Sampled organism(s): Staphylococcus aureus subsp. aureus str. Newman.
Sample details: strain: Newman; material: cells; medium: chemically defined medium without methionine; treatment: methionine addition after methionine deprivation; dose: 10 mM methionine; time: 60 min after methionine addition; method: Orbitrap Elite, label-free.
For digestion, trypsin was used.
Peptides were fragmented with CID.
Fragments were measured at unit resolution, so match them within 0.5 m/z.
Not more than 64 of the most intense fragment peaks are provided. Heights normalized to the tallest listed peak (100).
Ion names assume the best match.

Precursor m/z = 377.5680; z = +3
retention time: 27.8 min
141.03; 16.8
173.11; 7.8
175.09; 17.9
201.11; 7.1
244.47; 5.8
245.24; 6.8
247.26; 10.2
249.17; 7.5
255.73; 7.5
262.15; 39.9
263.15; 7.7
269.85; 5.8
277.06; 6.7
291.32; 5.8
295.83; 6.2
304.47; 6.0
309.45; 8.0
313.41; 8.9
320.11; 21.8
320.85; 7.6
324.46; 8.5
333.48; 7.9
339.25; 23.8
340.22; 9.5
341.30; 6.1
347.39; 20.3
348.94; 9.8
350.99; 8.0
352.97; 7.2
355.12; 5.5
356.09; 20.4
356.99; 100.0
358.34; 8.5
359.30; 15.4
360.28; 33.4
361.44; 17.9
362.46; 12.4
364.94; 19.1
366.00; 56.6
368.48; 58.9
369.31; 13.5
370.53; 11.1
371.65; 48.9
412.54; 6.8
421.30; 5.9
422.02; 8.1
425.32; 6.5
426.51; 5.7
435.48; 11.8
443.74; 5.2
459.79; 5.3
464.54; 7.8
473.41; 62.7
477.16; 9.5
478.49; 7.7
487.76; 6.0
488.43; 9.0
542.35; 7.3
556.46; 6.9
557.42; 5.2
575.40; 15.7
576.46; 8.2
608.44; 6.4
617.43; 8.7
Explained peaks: 473.41 = y8²⁺, 371.65 = prec-H2O³⁺, 262.15 = y2, 175.09 = y1, 575.40 = y5, 435.48 = b7²⁺, 488.43 = y4, 556.46 = b4
Sequences that fit:
  (cam)-KKIESLLSR, 40%
  K(cam)KIESLLSR, 35%
  KK(cam)IESLLSR, 5%
Protein's organism: Staphylococcus aureus
Observed mass: 1129.682 Da